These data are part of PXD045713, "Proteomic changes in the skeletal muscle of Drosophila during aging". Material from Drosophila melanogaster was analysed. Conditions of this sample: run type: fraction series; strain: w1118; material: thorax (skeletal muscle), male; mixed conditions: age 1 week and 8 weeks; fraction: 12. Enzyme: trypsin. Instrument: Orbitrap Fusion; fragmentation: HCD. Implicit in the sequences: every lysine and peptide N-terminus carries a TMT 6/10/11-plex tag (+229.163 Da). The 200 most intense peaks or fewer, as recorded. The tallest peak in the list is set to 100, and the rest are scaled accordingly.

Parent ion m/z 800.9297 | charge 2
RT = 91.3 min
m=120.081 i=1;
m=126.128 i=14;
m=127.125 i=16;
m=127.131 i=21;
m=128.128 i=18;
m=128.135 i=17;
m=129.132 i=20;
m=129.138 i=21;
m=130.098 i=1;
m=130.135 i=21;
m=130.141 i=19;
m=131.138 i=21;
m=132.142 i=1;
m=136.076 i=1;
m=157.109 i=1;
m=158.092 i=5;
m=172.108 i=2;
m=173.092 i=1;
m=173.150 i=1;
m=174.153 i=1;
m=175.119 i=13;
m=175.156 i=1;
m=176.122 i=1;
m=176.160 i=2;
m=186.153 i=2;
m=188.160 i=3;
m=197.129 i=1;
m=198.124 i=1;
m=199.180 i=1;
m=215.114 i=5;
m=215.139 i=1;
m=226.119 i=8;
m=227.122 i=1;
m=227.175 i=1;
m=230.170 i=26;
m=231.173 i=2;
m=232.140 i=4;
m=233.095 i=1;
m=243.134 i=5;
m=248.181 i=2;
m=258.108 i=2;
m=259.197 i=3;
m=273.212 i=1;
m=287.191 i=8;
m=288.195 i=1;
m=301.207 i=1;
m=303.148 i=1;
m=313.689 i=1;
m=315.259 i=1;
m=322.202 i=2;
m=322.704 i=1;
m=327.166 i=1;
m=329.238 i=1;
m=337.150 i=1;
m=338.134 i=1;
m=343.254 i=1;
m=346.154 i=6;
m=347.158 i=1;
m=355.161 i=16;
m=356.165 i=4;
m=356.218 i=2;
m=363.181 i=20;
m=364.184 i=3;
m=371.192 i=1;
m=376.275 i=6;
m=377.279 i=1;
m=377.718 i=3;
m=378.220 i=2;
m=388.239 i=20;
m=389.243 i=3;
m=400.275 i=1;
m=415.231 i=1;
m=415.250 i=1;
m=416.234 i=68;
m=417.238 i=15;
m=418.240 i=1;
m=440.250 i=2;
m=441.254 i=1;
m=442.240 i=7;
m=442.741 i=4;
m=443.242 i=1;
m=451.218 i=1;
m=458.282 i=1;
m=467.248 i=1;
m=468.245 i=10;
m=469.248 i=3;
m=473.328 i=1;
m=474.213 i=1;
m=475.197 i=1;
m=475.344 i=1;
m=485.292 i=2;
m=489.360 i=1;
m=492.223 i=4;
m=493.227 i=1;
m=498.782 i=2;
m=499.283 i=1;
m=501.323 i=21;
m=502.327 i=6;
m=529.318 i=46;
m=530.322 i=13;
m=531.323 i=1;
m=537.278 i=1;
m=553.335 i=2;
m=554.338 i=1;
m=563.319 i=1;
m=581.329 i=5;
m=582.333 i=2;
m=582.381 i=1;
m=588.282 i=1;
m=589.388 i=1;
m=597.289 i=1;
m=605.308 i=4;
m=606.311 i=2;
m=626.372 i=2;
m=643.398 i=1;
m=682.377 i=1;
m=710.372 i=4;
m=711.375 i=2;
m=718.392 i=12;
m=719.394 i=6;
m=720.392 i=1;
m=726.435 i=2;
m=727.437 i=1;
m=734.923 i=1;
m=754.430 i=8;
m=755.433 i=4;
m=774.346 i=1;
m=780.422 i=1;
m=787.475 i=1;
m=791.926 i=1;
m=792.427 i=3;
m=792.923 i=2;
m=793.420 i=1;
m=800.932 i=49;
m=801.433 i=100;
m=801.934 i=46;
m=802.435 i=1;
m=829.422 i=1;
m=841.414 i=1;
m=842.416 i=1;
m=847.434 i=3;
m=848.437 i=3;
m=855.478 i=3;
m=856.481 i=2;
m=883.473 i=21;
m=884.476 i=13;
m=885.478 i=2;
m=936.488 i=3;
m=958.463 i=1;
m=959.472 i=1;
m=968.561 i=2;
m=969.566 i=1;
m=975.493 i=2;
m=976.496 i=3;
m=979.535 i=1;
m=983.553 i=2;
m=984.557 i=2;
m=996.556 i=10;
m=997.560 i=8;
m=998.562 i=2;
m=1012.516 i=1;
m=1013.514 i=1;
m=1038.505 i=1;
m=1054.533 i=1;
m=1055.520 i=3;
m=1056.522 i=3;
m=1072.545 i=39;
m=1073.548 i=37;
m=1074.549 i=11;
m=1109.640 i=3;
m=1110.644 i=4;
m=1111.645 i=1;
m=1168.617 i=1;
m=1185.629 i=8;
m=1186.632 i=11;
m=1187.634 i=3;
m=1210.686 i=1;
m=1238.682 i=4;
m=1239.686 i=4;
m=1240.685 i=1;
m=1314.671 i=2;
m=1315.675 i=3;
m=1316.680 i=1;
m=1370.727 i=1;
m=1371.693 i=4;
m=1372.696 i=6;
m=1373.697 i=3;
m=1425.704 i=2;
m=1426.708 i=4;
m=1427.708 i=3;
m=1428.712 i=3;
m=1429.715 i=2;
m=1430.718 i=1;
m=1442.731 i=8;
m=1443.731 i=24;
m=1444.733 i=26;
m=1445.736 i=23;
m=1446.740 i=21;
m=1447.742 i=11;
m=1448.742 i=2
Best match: GEIPQELLEMGR
Conf.: high, 99%
Other candidates: none in contention
Mods: only the fixed ones; Elemental formula: C66[13C]4H118N17[15N]O22S; Calculated monoisotopic mass: 1599.8493 Da; Precursor error: -2.8 ppm; From protein: GH01724p (p47, Q7K3Z3)
Peaks accounted for: 126.128 -> reporter, 127.125 -> reporter, 127.131 -> reporter, 128.128 -> reporter, 128.135 -> reporter, 129.132 -> reporter, 129.138 -> reporter, 130.135 -> reporter, 130.141 -> reporter, 131.138 -> reporter, 132.142 -> reporter 13C, 157.109 -> y1-18, 158.092 -> y1-17, 175.119 -> y1, 176.122 -> y1 13C, 198.124 -> PQ-28 internal, 199.180 -> LL-28 internal, 215.114 -> y2-17, 215.139 -> EI-28 internal, 226.119 -> PQ internal, 227.122 -> PQ internal 13C, 227.175 -> LL internal, 230.170 -> whole tag, 231.173 -> whole tag 13C, 232.140 -> y2, 243.134 -> EI internal, 258.108 -> QE internal, 259.197 -> a1, 287.191 -> b1, 288.195 -> b1 13C, 337.150 -> PQE-18 internal, 346.154 -> y3-17, 347.158 -> y3-17 13C, 355.161 -> PQE internal, 356.165 -> PQE internal 13C, 356.218 -> ELL internal, 363.181 -> y3, 364.184 -> y3 13C, 371.192 -> QEL internal, 388.239 -> a2, 389.243 -> a2 13C, 416.234 -> b2, 417.238 -> b2 13C, 418.240 -> b2 13C2, 468.245 -> EIPQ internal, 469.248 -> EIPQ internal 13C, 474.213 -> y4-18, 475.197 -> y4-17, 492.223 -> y4, 493.227 -> y4 13C, 501.323 -> a3, 502.327 -> a3 13C, 529.318 -> b3, 530.322 -> b3 13C, 531.323 -> b3 13C2, 581.329 -> PQELL internal, 582.333 -> PQELL internal 13C, 588.282 -> y5-17, 605.308 -> y5, 606.311 -> y5 13C, 626.372 -> b4, 710.372 -> PQELLE internal, 711.375 -> PQELLE internal 13C, 718.392 -> y6, 719.394 -> y6 13C, 720.392 -> y6 13C2, 726.435 -> a5, 727.437 -> a5 13C, 754.430 -> b5, 755.433 -> b5 13C, 791.926 -> prec-18^2+, 800.932 -> prec^2+, 829.422 -> y7-18, 847.434 -> y7, 848.437 -> y7 13C, 855.478 -> a6, 856.481 -> a6 13C, 883.473 -> b6, 884.476 -> b6 13C, 885.478 -> b6 13C2, 958.463 -> y8-17, 959.472 -> y8-17 13C, 968.561 -> a7, 969.566 -> a7 13C, 975.493 -> y8, 976.496 -> y8 13C, 979.535 -> b7-17, 996.556 -> b7, 997.560 -> b7 13C, 998.562 -> b7 13C2, 1054.533 -> y9-18, 1055.520 -> y9-17, 1056.522 -> y9-17 13C, 1072.545 -> y9, 1073.548 -> y9 13C, 1074.549 -> y9 13C2, 1109.640 -> b8, 1110.644 -> b8 13C, 1111.645 -> b8 13C2, 1185.629 -> y10, 1186.632 -> y10 13C, 1187.634 -> y10 13C2, 1210.686 -> a9, 1238.682 -> b9, 1239.686 -> b9 13C, 1240.685 -> b9 13C2, 1314.671 -> y11, 1315.675 -> y11 13C, 1316.680 -> y11 13C2